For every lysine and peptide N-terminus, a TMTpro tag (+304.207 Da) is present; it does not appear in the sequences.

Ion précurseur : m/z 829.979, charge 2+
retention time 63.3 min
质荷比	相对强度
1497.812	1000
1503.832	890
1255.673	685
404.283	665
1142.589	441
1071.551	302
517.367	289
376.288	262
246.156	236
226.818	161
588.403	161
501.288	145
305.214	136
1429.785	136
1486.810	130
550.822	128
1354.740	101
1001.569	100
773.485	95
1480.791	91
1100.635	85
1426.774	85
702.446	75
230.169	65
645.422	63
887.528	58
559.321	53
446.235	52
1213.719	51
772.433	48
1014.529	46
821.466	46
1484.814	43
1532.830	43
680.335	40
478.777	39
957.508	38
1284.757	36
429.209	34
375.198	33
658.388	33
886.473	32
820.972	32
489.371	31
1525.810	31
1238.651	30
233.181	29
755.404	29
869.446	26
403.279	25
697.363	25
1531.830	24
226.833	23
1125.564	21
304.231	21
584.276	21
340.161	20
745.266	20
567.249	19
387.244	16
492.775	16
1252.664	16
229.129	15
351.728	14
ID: VIAGGANNVLAEAR
Confidence: near certain, 99%
Monoisotopic mass: 1657.9436 Da | Bonds covered: 12 of 13 | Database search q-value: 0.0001
Matched peaks: 229.129 y2-NH3; 246.156 y2; 305.214 cleaved tag; 375.198 y3; 376.288 a1; 404.283 b1; 429.209 y4-NH3; 446.235 y4; 489.371 a2; 517.367 b2; 559.321 y5; 588.403 b3; 645.422 b4; 658.388 y6; 702.446 b5; 755.404 y7-NH3; 772.433 y7; 773.485 b6; 820.972 precursor-H2O++; 821.466 precursor-NH3++; 869.446 y8-NH3; 886.473 y8; 887.528 b7; 957.508 y9; 1001.569 b8; 1014.529 y10; 1071.551 y11; 1100.635 b9; 1125.564 y12-NH3; 1142.589 y12; 1213.719 b10; 1238.651 y13-NH3; 1255.673 y13; 1284.757 b11

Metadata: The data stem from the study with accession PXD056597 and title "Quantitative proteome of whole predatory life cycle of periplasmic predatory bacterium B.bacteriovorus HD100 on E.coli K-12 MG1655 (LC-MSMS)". Species sampled: Bdellovibrio bacteriovorus HD100. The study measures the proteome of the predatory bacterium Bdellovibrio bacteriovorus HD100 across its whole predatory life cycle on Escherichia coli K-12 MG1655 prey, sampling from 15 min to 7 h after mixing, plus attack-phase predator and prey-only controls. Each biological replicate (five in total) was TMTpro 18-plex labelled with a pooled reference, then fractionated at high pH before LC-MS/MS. Conditions of this sample: strain: HD100 and K-12 MG1655; material: cell pellet; genotype: wild type; medium: Ca/HEPES buffer. enzyme=trypsin. Acquisition was done on Orbitrap Fusion Lumos.